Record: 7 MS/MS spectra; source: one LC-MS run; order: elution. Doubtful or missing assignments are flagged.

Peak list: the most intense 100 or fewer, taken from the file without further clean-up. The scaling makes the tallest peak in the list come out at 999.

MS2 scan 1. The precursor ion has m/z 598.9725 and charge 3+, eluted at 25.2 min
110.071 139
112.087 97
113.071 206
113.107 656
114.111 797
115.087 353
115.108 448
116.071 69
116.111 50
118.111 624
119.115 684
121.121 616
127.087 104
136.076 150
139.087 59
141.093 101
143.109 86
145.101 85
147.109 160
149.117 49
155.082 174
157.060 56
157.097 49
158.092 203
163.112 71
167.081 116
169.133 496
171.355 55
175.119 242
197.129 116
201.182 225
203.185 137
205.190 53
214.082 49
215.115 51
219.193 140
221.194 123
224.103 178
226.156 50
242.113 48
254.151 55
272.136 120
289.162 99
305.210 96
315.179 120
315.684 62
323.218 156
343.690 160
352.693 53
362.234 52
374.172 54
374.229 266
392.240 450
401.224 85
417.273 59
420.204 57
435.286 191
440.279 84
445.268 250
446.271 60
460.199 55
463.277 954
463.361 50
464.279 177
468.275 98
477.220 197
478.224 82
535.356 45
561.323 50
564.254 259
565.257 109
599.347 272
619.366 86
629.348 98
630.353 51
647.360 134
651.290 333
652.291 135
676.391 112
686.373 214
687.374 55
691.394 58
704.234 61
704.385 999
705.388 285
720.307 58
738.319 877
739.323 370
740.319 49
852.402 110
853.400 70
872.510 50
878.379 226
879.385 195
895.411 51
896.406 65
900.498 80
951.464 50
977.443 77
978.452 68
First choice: [iTRAQ8plex]-SAPSGPVRSSSGMGGR at M+1 [90%]
Chemical formula: C65[13C]7H124N25[15N]O25S
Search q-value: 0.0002
Order not fixed by the main ion series: P3-S4, P6-V7
Peak assignments:
112.087 immonium R-NH3
113.107 reporter ion
114.111 reporter ion
115.108 reporter ion
116.111 reporter ion
118.111 reporter ion
119.115 reporter ion
121.121 reporter ion
127.087 internal-GP-CO
155.082 internal-GP
158.092 y1-NH3
169.133 internal-PV-CO
175.119 y1
197.129 internal-PV
215.115 y2-NH3
224.103 internal-PSG-H2O
242.113 internal-PSG
254.151 internal-GPV
272.136 y3-NH3
289.162 y3
305.210 cleaved tag
392.240 b1
420.204 y4
435.286 a2
445.268 b2-H2O
446.271 b2-H2O iso1
460.199 y5-NH3
463.277 b2
464.279 b2 iso1
477.220 y5
478.224 y5 iso1
564.254 y6
565.257 y6 iso1
619.366 a4
629.348 b4-H2O
630.353 b4-H2O iso1
647.360 b4
651.290 y7
652.291 y7 iso1
676.391 a5
686.373 b5-H2O
687.374 b5-H2O iso1
704.385 b5
705.388 b5 iso1
720.307 y8-H2O
738.319 y8
739.323 y8 iso1
872.510 a7
900.498 b7

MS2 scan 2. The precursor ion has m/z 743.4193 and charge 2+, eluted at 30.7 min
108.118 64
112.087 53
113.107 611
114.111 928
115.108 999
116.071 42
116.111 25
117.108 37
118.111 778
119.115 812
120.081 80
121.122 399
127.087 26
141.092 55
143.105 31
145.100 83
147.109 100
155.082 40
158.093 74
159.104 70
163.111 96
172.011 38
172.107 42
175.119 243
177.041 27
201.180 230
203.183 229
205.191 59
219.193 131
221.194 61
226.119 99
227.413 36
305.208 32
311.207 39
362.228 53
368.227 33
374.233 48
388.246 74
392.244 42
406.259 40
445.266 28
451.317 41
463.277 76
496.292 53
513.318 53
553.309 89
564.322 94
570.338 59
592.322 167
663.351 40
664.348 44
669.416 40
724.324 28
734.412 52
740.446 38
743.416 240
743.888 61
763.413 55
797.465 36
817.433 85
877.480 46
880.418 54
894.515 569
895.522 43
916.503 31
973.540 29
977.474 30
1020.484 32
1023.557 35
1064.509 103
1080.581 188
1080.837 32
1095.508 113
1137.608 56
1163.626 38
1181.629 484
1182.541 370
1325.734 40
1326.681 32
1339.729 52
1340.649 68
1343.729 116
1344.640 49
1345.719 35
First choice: [iTRAQ8plex]-TGQ[Deamidated]PGAVGPAGIR [99%]
Chemical formula: C57[13C]7H108N19[15N]O20
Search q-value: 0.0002
Order not fixed by the main ion series: P9-I12
Peak assignments:
112.087 immonium R-NH3
113.107 reporter ion
114.111 reporter ion
115.108 reporter ion
116.111 reporter ion
117.108 reporter ion
118.111 reporter ion
119.115 reporter ion
121.122 reporter ion
127.087 internal-PG-CO
155.082 internal-PG
158.093 y1-NH3
175.119 y1
226.119 internal-PGA
406.259 b1
445.266 b2-H2O
463.277 b2
496.292 y5-NH3
513.318 y5
553.309 y6-NH3
564.322 a3
570.338 y6
592.322 b3
669.416 y7
734.412 parent-H2O^2
740.446 y8
743.416 parent^2
797.465 y9
817.433 b6
877.480 y10-NH3
894.515 y10
895.522 y10 iso1
916.503 b7
973.540 b8
1023.557 y11
1080.581 y12
1181.629 b11-NH3

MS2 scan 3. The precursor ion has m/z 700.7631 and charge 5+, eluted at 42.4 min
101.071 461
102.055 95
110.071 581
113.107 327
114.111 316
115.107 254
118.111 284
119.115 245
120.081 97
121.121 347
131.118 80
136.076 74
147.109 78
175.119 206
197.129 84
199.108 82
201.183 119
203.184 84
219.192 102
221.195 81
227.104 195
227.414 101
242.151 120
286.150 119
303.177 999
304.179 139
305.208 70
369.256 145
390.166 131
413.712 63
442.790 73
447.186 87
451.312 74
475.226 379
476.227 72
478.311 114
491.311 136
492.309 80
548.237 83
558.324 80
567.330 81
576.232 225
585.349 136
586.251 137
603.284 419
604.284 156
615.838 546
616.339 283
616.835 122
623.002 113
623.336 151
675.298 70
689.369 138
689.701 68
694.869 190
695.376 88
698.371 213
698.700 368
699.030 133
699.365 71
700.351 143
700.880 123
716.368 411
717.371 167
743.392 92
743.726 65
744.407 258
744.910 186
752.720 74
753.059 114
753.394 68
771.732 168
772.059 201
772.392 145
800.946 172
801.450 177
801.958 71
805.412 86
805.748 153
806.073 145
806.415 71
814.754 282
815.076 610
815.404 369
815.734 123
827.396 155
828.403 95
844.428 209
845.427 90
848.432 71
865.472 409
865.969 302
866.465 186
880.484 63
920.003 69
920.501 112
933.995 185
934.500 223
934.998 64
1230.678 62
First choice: [iTRAQ8plex]-K[iTRAQ8plex]FAC[Carbamidomethyl]N[Deamidated]GTVIEHPEYGEVIQLQGDQR at M+2 [90%]
Chemical formula: C139[13C]14H241N41[15N]2O48S
Order not fixed by the main ion series: G6-T7, P12-E13, V17-I18, G22-D23
Peak assignments:
101.071 immonium Q
102.055 immonium E
110.071 immonium H
113.107 reporter ion
114.111 reporter ion
115.107 reporter ion
118.111 reporter ion
119.115 reporter ion
121.121 reporter ion
136.076 immonium Y
175.119 y1
199.108 internal-PE-CO
227.104 internal-PE
242.151 internal-IQ
286.150 y2-NH3
303.177 y2
304.179 y2 iso1
369.256 b1^2
390.166 internal-PEY
413.712 y7-H2O^2
442.790 b2^2
447.186 internal-PEYG
475.226 y4
476.227 y4 iso1
478.311 b3^2
558.324 b4^2
586.251 y5-NH3
603.284 y5
604.284 y5 iso1
615.838 b5^2
616.339 b5^2 iso1
623.002 b11^3
623.336 b11^3 iso1
675.298 internal-PEYGEV
694.869 b7^2
695.376 b7^2 iso1
698.371 b13^3
698.700 b13^3 iso1
699.030 b13^3 iso2
699.365 b13^3 iso3
716.368 y6
717.371 y6 iso1
744.407 b8^2
744.910 b8^2 iso1
752.720 b14^3
753.059 b14^3 iso1
753.394 b14^3 iso2
771.732 b15^3
772.059 b15^3 iso1
772.392 b15^3 iso2
800.946 b9^2
801.450 b9^2 iso1
801.958 b9^2 iso2
814.754 b16^3
827.396 y7-NH3
828.403 y7-NH3 iso1
844.428 y7
845.427 y7 iso1
865.472 b10^2
865.969 b10^2 iso1
866.465 b10^2 iso2
933.995 b11^2
934.500 b11^2 iso1
934.998 b11^2 iso2
1230.678 b5

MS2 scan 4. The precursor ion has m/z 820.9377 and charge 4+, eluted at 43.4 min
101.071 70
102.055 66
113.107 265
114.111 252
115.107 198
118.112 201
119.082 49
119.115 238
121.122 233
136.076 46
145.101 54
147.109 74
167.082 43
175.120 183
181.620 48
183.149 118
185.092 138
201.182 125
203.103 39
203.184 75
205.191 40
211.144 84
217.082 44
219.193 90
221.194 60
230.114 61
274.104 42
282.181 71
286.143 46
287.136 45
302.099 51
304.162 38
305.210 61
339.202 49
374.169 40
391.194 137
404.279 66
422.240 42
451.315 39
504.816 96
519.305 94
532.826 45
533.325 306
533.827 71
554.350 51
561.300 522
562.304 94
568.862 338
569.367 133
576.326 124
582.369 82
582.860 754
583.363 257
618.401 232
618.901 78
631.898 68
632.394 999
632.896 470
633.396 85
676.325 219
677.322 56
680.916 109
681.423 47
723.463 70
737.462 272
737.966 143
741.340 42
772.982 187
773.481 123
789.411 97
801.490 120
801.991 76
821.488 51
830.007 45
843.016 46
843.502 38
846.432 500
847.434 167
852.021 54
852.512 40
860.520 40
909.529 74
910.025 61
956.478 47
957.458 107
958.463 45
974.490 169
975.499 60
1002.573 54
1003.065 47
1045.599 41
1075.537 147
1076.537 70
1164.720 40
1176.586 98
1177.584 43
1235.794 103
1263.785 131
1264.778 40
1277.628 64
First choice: [iTRAQ8plex]-VD[Carbamidomethyl]K[iTRAQ8plex]GVVPLAGTDGETTTQGLDGLSER [75%]
Peak assignments:
101.071 immonium Q
102.055 immonium E
113.107 reporter ion
114.111 reporter ion
115.107 reporter ion
118.112 reporter ion
119.115 reporter ion
121.122 reporter ion
175.120 y1
183.149 internal-PL-CO
185.092 internal-TT-H2O
203.103 internal-TT
211.144 internal-PL
217.082 internal-TD
230.114 internal-TQ
274.104 internal-GTD
282.181 internal-PLA
287.136 y2-NH3
302.099 internal-DGE
304.162 y2
305.210 cleaved tag
339.202 internal-PLAG
374.169 y3-NH3
391.194 y3
404.279 b1
504.816 b3^2
533.325 b4^2
533.827 b4^2 iso1
561.300 y5
562.304 y5 iso1
576.326 b2
582.860 b5^2
583.363 b5^2 iso1
632.394 b6^2
632.896 b6^2 iso1
633.396 b6^2 iso2
676.325 y6
677.322 y6 iso1
680.916 b7^2
681.423 b7^2 iso1
737.462 b8^2
737.966 b8^2 iso1
772.982 b9^2
773.481 b9^2 iso1
789.411 y7
801.490 b10^2
801.991 b10^2 iso1
843.016 b11-H2O^2
843.502 b11-NH3^2
846.432 y8
847.434 y8 iso1
852.021 b11^2
909.529 b12^2
910.025 b12^2 iso1
956.478 y9-H2O
957.458 y9-NH3
958.463 y9-NH3 iso1
974.490 y9
975.499 y9 iso1
1002.573 b14^2
1075.537 y10
1076.537 y10 iso1
1164.720 b5
1176.586 y11
1177.584 y11 iso1
1235.794 a6
1263.785 b6
1264.778 b6 iso1
1277.628 y12

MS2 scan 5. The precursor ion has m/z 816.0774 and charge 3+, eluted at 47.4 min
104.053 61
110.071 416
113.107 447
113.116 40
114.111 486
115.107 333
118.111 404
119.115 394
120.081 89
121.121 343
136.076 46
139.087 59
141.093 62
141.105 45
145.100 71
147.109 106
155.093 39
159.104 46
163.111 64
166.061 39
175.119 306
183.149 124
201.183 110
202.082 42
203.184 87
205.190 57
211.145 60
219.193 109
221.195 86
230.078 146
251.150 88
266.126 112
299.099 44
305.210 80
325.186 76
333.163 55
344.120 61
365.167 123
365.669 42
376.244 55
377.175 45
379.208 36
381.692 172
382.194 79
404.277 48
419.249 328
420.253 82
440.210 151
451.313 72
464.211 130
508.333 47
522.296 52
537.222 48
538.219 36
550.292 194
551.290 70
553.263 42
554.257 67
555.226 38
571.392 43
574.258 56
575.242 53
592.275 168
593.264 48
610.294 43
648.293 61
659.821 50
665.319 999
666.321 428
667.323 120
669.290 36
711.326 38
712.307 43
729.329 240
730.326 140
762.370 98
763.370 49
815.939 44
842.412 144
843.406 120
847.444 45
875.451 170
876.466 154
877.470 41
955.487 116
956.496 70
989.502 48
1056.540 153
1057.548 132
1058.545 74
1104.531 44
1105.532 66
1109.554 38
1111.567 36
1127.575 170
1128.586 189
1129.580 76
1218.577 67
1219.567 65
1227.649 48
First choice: [iTRAQ8plex]-NMDPLNDNVATLLHQSSDR at M+2 [99%]
Chemical formula: C94[13C]7H166N31[15N]O36S
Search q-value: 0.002
Order not fixed by the main ion series: S17-D18
Peak assignments:
104.053 immonium M
110.071 immonium H
113.107 reporter ion
113.116 reporter ion
114.111 reporter ion
115.107 reporter ion
118.111 reporter ion
119.115 reporter ion
121.121 reporter ion
175.119 y1
183.149 internal-PL-CO
202.082 internal-ND-CO
211.145 internal-PL
230.078 internal-ND
251.150 internal-LH
266.126 internal-HQ
305.210 cleaved tag
325.186 internal-PLN
344.120 internal-NDN
365.167 y6^2
365.669 y6^2 iso1
377.175 y3
379.208 internal-LHQ
419.249 b1
420.253 b1 iso1
440.210 internal-DPLN
464.211 y4
522.296 a2
550.292 b2
551.290 b2 iso1
554.257 internal-PLNDN
574.258 y5-H2O
575.242 y5-NH3
592.275 y5
648.293 b3-NH3
665.319 b3
666.321 b3 iso1
667.323 b3 iso2
711.326 y6-H2O
712.307 y6-NH3
729.329 y6
762.370 b4
763.370 b4 iso1
842.412 y7
875.451 b5
955.487 y8
956.496 y8 iso1
989.502 b6
1056.540 y9
1057.548 y9 iso1
1058.545 y9 iso2
1104.531 b7
1105.532 b7 iso1
1109.554 y10-H2O
1127.575 y10
1128.586 y10 iso1
1129.580 y10 iso2
1218.577 b8

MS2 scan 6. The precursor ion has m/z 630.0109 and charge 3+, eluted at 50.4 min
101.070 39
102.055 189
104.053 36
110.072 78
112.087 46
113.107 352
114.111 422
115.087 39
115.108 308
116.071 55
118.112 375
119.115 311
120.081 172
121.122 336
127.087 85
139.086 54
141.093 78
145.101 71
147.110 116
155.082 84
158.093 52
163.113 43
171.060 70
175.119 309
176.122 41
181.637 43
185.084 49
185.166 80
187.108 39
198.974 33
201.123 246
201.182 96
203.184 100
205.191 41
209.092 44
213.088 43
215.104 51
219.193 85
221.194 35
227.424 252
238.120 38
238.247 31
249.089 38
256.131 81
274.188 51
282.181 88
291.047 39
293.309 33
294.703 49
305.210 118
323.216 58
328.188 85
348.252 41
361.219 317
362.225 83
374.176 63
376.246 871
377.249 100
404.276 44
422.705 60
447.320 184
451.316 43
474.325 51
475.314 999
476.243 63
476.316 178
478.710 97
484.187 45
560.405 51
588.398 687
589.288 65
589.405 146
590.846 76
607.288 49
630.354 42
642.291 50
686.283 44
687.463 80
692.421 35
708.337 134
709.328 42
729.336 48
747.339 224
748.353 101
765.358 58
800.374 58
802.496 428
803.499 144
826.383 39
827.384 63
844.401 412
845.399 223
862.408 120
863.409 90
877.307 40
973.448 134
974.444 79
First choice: no reliable match

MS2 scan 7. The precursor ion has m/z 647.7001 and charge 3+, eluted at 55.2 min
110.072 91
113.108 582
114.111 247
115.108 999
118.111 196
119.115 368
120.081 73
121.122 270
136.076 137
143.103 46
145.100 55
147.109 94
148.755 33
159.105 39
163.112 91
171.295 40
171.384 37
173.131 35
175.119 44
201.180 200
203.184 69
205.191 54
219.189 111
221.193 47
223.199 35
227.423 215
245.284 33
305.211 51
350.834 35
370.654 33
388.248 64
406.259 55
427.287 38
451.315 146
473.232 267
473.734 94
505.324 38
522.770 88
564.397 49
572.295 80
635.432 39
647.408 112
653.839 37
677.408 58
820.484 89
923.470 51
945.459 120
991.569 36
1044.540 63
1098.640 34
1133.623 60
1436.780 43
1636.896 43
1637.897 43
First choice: [iTRAQ8plex]-TVTAMDVVYALK[iTRAQ8plex], carrying a sodium ion in place of a proton (+21.982 Da) at an undetermined site [90%]
Peak assignments:
113.108 reporter ion
114.111 reporter ion
115.108 reporter ion
118.111 reporter ion
119.115 reporter ion
121.122 reporter ion
136.076 immonium Y
305.211 cleaved tag
406.259 b1
451.315 y1
505.324 b2
564.397 y2
635.432 y3
677.408 b4
945.459 b6
1044.540 b7
1133.623 y7
1436.780 y10

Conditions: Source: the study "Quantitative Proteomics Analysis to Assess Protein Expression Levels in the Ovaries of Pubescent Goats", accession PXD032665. Source organism: Capra hircus. Conditions of this sample: strain: Anhui white goat; material: ovary; itraq mix: prepubertal and pubertal ovaries. Proteins were cut into peptides with trypsin. Instrument for these spectra: Q Exactive HF.